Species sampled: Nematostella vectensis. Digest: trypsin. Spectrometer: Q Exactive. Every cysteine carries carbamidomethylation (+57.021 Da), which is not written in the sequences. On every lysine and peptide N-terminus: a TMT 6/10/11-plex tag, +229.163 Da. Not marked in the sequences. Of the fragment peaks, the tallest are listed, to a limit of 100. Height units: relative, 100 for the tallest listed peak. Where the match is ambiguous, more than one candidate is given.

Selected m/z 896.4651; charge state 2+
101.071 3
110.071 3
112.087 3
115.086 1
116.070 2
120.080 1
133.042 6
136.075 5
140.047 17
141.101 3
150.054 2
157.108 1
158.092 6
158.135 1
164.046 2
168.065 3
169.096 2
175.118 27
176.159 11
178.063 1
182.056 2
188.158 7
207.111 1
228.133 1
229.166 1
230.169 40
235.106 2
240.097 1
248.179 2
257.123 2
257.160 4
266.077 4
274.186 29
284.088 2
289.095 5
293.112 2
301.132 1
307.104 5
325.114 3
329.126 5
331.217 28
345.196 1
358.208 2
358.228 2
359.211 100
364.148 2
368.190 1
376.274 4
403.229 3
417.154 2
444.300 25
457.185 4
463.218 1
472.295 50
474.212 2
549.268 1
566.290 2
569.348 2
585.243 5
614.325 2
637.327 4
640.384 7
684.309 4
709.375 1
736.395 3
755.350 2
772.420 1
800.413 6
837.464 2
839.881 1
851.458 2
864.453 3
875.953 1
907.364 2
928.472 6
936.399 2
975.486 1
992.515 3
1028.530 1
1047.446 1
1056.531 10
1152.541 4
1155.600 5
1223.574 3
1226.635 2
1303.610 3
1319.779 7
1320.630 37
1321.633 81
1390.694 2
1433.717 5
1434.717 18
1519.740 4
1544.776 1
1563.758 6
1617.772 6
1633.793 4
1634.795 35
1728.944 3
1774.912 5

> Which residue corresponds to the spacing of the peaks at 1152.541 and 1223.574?
Taking the difference yields 71.033, in agreement with alanine (A), residue mass 71.037.

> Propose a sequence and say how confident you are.
EIPACQQVAYEVR
ID confidence: very high

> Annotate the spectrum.
359.211 [b1], 472.295 [b2], 230.169 [whole tag], 1320.630 [y11], 274.186 [y2], 331.217 [a1], 175.118 [y1], 444.300 [a2], 1056.531 [b7], 640.384 [b4], 800.413 [b5], 928.472 [b6], 133.042 [Imm-C(cam)], 158.092 [y1-NH3], 1433.717 [y12], 585.243 [internal PACQQ], 136.075 [Imm-Y], 289.095 [internal CQ], 329.126 [internal PAC], 1155.600 [b8], 637.327 [y5], 257.160 [y2-NH3], 457.185 [internal PACQ], 684.309 [internal PACQQV], 1152.541 [y9], 864.453 [y7], 736.395 [y6], 992.515 [y8], 112.087 [Imm-R-NH3], 101.071 [Imm-Q], 1223.574 [y10], 141.101 [internal PA-CO], 1303.610 [y11-NH3], 403.229 [y3], 569.348 [b3], 417.154 [internal CQQ], 1226.635 [b9], 257.123 [internal QQ], 169.096 [internal PA], 235.106 [internal AY], 293.112 [internal YE], 566.290 [y4], 364.148 [internal AYE], 157.108 [y1-H2O], 1028.530 [a7], 207.111 [internal AY-CO], 228.133 [internal QV], 549.268 [y4-NH3], 975.486 [y8-NH3], 772.420 [a5], 463.218 [internal VAYE]